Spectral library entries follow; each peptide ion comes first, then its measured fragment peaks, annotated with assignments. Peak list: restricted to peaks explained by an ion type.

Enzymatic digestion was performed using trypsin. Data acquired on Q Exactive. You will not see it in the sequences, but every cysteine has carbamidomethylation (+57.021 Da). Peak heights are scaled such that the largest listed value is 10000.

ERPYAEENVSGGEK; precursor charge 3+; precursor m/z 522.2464
1. 129.10=3550 <y1-18>
2. 130.09=1599 <y1-17>
3. 147.11=3267 <y1>
4. 269.12=1858 <b2-17>
5. 390.20=1805 <y4>
6. 477.23=10000 <y5>
7. 528.26=1256 <b4-18>
8. 546.27=1186 <b4>
9. 589.31=1469 <a5>
10. 617.30=4170 <b5>
11. 690.34=1819 <y7>
12. 746.35=4080 <b6>
13. 875.39=1023 <b7>
14. 989.43=1812 <b8>
Confidence: 0.99

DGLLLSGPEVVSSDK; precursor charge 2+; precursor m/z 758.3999
1. 129.10=1713 <y1-18>
2. 147.11=735 <y1>
3. 173.06=634 <b2>
4. 199.18=1142 <int(LL-28)>
5. 227.10=437 <int(PE)>
6. 227.18=896 <int(LL)>
7. 258.14=2595 <a3>
8. 284.20=699 <int(GLL)>
9. 286.14=10000 <b3>
10. 326.17=635 <int(PEV)>
11. 371.23=543 <a4>
12. 399.22=2324 <b4>
13. 436.20=1796 <y4>
14. 535.27=1411 <y5>
15. 860.44=821 <y8>
16. 917.46=3188 <y9>
17. 1004.49=5781 <y10>
18. 1099.56=484 <y11-18>
19. 1117.57=2482 <y11>
20. 1230.65=901 <y12>
Confidence: 0.99

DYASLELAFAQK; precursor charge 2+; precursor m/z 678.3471
1. 101.07=382 <immonium Q>
2. 120.08=630 <immonium F>
3. 129.10=646 <y1-18>
4. 130.09=410 <y1-17>
5. 136.08=1780 <immonium Y>
6. 147.11=902 <y1>
7. 159.08=368 <int(AS)>
8. 173.13=497 <int(SL-28)>
9. 200.10=281 <int(AQ)>
10. 201.12=589 <int(SL)>
11. 215.14=206 <int(LE-28)>
12. 219.11=317 <int(AF)>
13. 243.13=387 <int(LE)>
14. 251.10=10000 <a2>
15. 257.16=404 <y2-18>
16. 258.14=901 <y2-17>
17. 275.17=734 <y2>
18. 279.10=4268 <b2>
19. 314.17=199 <int(ELA)>
20. 330.17=268 <int(SLE)>
21. 332.12=208 <b3-18>
22. 346.21=1268 <y3>
23. 350.13=1053 <b3>
24. 401.20=213 <int(ASLE)>
25. 403.23=234 <int(LAFA)>
26. 419.16=933 <b4-18>
27. 493.28=1477 <y4>
28. 564.31=1334 <y5>
29. 788.43=266 <y7-18>
30. 806.44=1254 <y7>
31. 919.52=692 <y8>
32. 1006.56=1273 <y9>
33. 1077.59=782 <y10>
Confidence: 0.99

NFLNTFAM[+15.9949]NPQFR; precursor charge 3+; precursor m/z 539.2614
1. 120.08=10000 <immonium F>
2. 158.09=410 <y1-17>
3. 175.12=1526 <y1>
4. 188.10=436 <int(NT-28)>
5. 216.10=706 <int(NT)>
6. 219.08=250 <int(AM[+15.9949])>
7. 226.12=500 <int(PQ)>
8. 228.13=721 <int(LN)>
9. 234.12=4617 <a2>
10. 245.09=405 <b2-17>
11. 262.09=499 <int(M[+15.9949]N)>
12. 262.12=1497 <b2>
13. 311.17=432 <int(LNT-18)>
14. 322.19=1013 <y2>
15. 329.18=479 <int(LNT)>
16. 375.20=1144 <b3>
17. 450.25=787 <y3>
18. 530.27=549 <y4-17>
19. 547.30=5317 <y4>
20. 590.29=398 <b5>
21. 661.34=1635 <y5>
22. 744.38=950 <y6-64>
23. 808.37=561 <y6>
24. 815.42=1390 <y7-64>
25. 879.42=806 <y7>
Confidence: 0.99

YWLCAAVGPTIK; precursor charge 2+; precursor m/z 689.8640
1. 129.10=1943 <y1-18>
2. 130.09=1015 <y1-17>
3. 133.04=1370 <immonium C(cam)>
4. 136.08=10000 <immonium Y>
5. 147.11=1721 <y1>
6. 159.09=3781 <immonium W>
7. 322.15=7224 <a2>
8. 350.15=8294 <b2>
9. 458.30=2178 <y4>
10. 515.32=4688 <y5>
11. 614.39=2104 <y6>
12. 685.43=2264 <y7>
13. 756.46=2675 <y8>
14. 916.49=4528 <y9>
15. 1029.58=5354 <y10>
Confidence: 0.99